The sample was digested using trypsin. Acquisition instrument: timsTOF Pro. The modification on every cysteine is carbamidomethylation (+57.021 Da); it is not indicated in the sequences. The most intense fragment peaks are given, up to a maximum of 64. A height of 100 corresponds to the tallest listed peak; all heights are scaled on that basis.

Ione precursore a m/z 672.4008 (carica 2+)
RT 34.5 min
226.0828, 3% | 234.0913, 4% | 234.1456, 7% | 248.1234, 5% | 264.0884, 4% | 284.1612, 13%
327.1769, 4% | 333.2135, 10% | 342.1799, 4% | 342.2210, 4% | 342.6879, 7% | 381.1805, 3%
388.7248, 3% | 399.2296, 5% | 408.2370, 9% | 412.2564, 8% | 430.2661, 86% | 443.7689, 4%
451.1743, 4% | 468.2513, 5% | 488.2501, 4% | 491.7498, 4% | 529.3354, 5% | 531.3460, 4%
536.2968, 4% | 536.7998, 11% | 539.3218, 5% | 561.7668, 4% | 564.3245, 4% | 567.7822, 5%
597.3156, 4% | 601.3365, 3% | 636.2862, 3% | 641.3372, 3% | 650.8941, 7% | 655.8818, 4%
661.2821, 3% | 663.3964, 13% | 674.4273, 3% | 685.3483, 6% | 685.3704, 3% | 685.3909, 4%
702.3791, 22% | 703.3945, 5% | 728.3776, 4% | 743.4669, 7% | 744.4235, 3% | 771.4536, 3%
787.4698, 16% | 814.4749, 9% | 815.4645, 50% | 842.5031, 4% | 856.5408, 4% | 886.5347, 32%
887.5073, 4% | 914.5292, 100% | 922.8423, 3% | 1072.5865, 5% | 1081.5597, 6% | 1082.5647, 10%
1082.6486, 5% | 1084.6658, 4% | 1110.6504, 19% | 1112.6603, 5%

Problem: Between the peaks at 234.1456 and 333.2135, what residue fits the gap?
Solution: The residue matching the gap of 99.0679 is valine (V), residue mass 99.0684.

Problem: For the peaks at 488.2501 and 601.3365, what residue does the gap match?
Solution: The difference is 113.0864, which corresponds to leucine or isoleucine (L/I), residue mass 113.0841.

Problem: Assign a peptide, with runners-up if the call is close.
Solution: TRTELTIVPVSK
ID confidence: 99%

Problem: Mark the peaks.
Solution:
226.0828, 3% n/a | 234.0913, 4% n/a | 234.1456, 7% y2+ | 248.1234, 5% n/a | 264.0884, 4% n/a | 284.1612, 13% internal PVS
327.1769, 4% n/a | 333.2135, 10% y3+ | 342.1799, 4% b3-NH3+ | 342.2210, 4% n/a | 342.6879, 7% b6-H2O++ | 381.1805, 3% n/a
388.7248, 3% n/a | 399.2296, 5% b7-H2O++ | 408.2370, 9% b7++ | 412.2564, 8% y4-H2O+ | 430.2661, 86% y4+ | 443.7689, 4% n/a
451.1743, 4% n/a | 468.2513, 5% n/a | 488.2501, 4% b4+ | 491.7498, 4% n/a | 529.3354, 5% y5+ | 531.3460, 4% n/a
536.2968, 4% n/a | 536.7998, 11% n/a | 539.3218, 5% n/a | 561.7668, 4% n/a | 564.3245, 4% n/a | 567.7822, 5% n/a
597.3156, 4% n/a | 601.3365, 3% b5+ | 636.2862, 3% n/a | 641.3372, 3% n/a | 650.8941, 7% n/a | 655.8818, 4% n/a
661.2821, 3% n/a | 663.3964, 13% prec-H2O++ | 674.4273, 3% n/a | 685.3483, 6% b6-NH3+ | 685.3704, 3% n/a | 685.3909, 4% n/a
702.3791, 22% b6+ | 703.3945, 5% n/a | 728.3776, 4% n/a | 743.4669, 7% y7+ | 744.4235, 3% n/a | 771.4536, 3% n/a
787.4698, 16% a7+ | 814.4749, 9% n/a | 815.4645, 50% b7+ | 842.5031, 4% n/a | 856.5408, 4% y8+ | 886.5347, 32% a8+
887.5073, 4% n/a | 914.5292, 100% b8+ | 922.8423, 3% n/a | 1072.5865, 5% n/a | 1081.5597, 6% n/a | 1082.5647, 10% n/a
1082.6486, 5% n/a | 1084.6658, 4% n/a | 1110.6504, 19% b10+ | 1112.6603, 5% n/a

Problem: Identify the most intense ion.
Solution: The peak at m/z 914.5292 is b8+: the first 8 residues (TRTELTIV), charge 1+.

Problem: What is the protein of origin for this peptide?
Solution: Ig-like domain-containing protein (OXD698_LOCUS1708, A0A818HSW7, Adineta steineri), residues 3408 to 3419; the same sequence is also encoded elsewhere (other genes: 9).